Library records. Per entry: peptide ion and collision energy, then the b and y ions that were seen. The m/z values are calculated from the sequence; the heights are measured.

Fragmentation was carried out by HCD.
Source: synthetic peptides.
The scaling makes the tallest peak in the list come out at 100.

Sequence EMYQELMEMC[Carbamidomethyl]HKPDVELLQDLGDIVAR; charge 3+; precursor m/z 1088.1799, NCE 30
175.119;24 y1,
246.156;19 y2,
261.090;87 b2,
345.224;6 y3,
424.154;10 b3,
458.309;82 y4,
552.212;19 b4,
630.357;56 y6,
681.255;33 b5,
743.441;97 y7,
794.339;19 b6,
858.468;87 y8,
890.994;39 y16++,
911.867;8 b14++,
925.379;10 b7,
959.523;25 y17++,
986.527;100 y9,
1039.539;25 y18++,
1099.611;69 y10,
1105.059;31 y19++,
1139.007;7 b18++,
1169.580;47 y20++,
1212.695;35 y11,
1235.100;79 y21++,
1291.642;55 y22++,
1341.737;26 y12,
1356.164;53 y23++,
1420.193;17 y24++,
1440.806;33 y13,
1652.885;81 y15

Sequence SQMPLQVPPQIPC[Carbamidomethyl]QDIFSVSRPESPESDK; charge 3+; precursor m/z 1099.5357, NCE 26
216.098;8 b2,
347.138;3 b3,
557.275;1 b5,
685.334;4 b6,
784.402;17 b7,
888.395;2 y8,
978.508;2 b9,
1039.478;9 y18++,
1160.050;3 y20++,
1208.576;6 y21++,
1257.103;100 y22++,
1306.637;10 y23++,
1317.628;2 y12,
1370.666;3 y24++,
1475.734;6 y26++,
1476.734;4 b13,
1577.781;2 y14

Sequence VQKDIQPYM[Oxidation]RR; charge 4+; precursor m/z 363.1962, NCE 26
175.119;6 y1,
228.134;6 b2,
236.132;2 b4++,
246.795;3 y5+++,
321.163;1 y4++,
356.703;2 b6++,
369.689;100 y5++,
408.217;21 y9+++,
433.719;17 y6++,
450.903;9 y10+++,
471.256;7 b4,
490.261;17 y7++,
547.774;47 y8++,
584.340;4 b5,
611.822;6 y9++

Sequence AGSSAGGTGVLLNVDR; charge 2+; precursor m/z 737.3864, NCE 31
129.066;8 b2,
175.119;19 y1,
216.098;13 b3,
290.146;14 y2,
303.130;9 b4,
374.167;13 b5,
389.214;10 y3,
431.188;4 b6,
503.257;34 y4,
616.341;33 y5,
629.841;5 y13++,
673.357;5 y14++,
729.425;49 y6,
745.348;4 b10,
828.494;12 y7,
858.432;6 b11,
885.515;52 y8,
986.563;27 y9,
1043.584;38 y10,
1100.606;100 y11,
1171.643;32 y12